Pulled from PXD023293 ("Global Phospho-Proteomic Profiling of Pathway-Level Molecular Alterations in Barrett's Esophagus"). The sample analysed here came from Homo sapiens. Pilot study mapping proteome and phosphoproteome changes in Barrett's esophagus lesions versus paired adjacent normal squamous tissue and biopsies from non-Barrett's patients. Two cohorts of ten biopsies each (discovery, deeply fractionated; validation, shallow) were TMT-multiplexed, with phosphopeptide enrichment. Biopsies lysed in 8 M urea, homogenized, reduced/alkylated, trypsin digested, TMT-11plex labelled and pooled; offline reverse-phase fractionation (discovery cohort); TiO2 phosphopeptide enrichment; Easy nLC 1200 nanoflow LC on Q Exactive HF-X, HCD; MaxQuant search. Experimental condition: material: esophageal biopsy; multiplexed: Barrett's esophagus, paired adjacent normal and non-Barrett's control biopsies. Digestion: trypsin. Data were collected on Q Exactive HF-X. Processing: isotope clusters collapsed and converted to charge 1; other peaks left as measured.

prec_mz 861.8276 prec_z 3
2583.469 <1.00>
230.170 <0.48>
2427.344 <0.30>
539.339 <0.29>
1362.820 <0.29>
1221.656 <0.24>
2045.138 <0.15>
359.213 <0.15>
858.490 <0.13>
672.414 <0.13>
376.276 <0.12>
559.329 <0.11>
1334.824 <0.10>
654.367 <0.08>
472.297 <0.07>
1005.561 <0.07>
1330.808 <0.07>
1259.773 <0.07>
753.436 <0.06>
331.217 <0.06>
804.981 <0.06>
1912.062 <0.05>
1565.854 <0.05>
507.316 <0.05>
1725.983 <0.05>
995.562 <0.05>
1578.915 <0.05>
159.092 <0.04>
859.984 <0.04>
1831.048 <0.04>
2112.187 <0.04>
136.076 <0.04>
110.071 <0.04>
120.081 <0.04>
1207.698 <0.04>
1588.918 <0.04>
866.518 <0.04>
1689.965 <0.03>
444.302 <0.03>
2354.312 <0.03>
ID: [+229.1629]-EISLWFK[+229.1629]PEELVDYK[+229.1629] (prob. 99%)
Bond coverage: 13 of 14; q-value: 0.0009; From protein: Nucleoside diphosphate kinase B (NME2, P22392); Taxon: Homo sapiens; Residues whose order the peaks leave open: P8-E9
Labelled peaks: 120.081: immonium F; 136.076: immonium Y; 159.092: immonium W; 230.170: intact tag; 331.217: a1; 359.213: b1; 376.276: y1; 444.302: a2; 472.297: b2; 539.339: y2; 559.329: b3; 654.367: y3; 672.414: b4; 753.436: y4; 858.490: b5; 866.518: y5; 995.562: y6; 1005.561: b6; 1221.656: y8; 1334.824: a7; 1362.820: b7; 1578.915: y9; 1588.918: b9; 1725.983: y10; 1831.048: b11; 1912.062: y11; 2045.138: b13; 2112.187: y13; 2583.469: precursor